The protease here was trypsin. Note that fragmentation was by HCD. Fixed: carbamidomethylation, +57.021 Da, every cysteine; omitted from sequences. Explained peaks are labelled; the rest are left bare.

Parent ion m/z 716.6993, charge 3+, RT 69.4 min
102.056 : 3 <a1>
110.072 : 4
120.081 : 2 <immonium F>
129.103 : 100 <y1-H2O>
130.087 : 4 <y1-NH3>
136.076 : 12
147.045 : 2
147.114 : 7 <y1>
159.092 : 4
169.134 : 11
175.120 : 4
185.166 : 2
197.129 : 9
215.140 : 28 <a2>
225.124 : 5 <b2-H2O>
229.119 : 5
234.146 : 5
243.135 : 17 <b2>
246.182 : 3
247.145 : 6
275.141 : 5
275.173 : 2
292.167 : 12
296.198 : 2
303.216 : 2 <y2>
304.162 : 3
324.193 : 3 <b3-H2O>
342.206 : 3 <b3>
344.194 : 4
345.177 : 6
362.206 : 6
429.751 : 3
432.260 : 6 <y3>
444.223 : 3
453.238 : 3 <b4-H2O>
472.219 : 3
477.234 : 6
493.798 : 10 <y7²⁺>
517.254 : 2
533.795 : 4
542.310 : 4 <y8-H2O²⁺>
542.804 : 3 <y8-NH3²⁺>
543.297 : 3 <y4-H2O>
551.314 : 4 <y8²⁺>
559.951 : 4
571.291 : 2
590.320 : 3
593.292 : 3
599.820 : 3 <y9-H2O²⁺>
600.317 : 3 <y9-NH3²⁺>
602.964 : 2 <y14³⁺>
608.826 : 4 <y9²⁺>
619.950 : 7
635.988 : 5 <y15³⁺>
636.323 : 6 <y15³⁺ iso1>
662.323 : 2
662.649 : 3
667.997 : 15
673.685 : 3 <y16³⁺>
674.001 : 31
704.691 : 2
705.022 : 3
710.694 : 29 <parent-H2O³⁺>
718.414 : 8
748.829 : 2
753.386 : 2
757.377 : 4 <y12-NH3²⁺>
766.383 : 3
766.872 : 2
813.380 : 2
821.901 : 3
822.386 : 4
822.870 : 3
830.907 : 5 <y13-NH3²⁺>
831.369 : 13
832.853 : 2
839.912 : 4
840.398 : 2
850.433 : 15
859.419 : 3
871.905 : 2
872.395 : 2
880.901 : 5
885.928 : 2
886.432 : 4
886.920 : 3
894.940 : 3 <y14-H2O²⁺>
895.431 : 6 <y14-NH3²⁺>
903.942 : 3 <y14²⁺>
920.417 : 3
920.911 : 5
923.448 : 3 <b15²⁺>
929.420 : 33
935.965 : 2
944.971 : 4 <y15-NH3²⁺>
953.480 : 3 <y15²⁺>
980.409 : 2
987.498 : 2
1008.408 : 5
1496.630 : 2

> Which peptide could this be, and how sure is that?
#1 ELVEFAQDDDRLREERK, 99%